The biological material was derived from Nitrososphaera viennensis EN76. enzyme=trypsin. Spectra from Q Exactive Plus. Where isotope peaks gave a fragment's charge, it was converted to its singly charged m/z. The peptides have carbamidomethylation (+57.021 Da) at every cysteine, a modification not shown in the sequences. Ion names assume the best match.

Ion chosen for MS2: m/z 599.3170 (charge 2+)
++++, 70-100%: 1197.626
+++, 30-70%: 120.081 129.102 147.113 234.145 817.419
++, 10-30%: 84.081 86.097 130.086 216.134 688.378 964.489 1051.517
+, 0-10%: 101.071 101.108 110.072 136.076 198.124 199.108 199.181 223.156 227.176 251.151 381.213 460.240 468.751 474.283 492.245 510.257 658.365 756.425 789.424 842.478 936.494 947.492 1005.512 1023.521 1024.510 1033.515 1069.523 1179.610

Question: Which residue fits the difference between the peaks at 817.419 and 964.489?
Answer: The separation is 147.070, consistent with phenylalanine (F) at residue mass 147.068.

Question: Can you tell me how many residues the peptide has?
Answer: The peptide has 10 residues.

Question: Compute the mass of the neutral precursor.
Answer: Mass (neutral) 1196.619 Da, computed as (m/z − 1.00728) × 2.

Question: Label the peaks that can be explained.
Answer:
147.11	y1 +K
234.15	y2 +S
381.21	y3 +F
510.26	y4 +E
474.28	b4
688.38	b6 +VD
817.42	b7 +E
964.49	b8 +F
1051.52	b9 +S
129.10	y1-H2O
130.09	y1-NH3
216.13	y2-H2O
492.25	y4-H2O
1033.52	b9-H2O
789.42	a7
936.49	a8
1023.52	a9
1197.63	parent
84.08	Imm-K-NH3
86.10	Imm-L/I
101.11	Imm-K
120.08	Imm-F

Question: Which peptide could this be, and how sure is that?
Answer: FGIRVDEFSK - 99%

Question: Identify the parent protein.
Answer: DNA polymerase sliding clamp (pcn, A0A060HU81), residues 69 to 78.

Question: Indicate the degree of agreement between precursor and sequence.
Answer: The m/z calculates to 599.3168, so the error is +0.4 ppm.

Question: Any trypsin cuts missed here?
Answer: Missed sites: 1, after R4.